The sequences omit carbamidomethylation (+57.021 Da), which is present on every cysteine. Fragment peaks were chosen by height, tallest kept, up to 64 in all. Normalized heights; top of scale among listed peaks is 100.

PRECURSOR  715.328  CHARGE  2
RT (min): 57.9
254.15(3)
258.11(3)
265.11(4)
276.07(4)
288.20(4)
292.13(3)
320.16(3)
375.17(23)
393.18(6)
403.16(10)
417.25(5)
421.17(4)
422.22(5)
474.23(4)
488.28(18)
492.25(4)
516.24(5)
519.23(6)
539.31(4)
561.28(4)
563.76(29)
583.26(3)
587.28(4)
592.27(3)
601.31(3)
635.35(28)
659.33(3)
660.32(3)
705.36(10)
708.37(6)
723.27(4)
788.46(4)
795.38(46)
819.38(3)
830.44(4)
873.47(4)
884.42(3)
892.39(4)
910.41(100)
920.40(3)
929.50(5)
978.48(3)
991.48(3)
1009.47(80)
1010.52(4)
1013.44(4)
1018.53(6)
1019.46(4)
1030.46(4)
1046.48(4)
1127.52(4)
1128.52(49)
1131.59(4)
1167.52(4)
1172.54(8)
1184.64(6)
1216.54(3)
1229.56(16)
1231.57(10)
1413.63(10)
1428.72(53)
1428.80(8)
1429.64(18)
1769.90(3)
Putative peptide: EAGYVDCFAELR (very strong, 99%)
Modified residues: only the fixed ones; Cleavages seen: 9 of 11; Order not shown by the fragments: E1-A2, L11-R12
Marked peaks: 288.20 y2+ +LR, 417.25 y3+ +E, 488.28 y4+ +A, 635.35 y5+ +F, 795.38 y6+ +C, 910.41 y7+ +D, 1009.47 y8+ +V, 1172.54 y9+ +Y, 1229.56 y10+ +G, 258.11 b3+ +EAG, 421.17 b4+ +Y, 892.39 y7-H2O+, 991.48 y8-H2O+, 403.16 b4-H2O+, 1429.64 precursor+, 276.07 int. DC, 292.13 int. AGY, 320.16 int. GYV

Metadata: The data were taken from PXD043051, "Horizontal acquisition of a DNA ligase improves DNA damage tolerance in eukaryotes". Biological source: Adineta vaga. Recorded for this sample: material: whole animal soluble protein extract. The digestion used trypsin. Spectra were acquired on timsTOF Pro.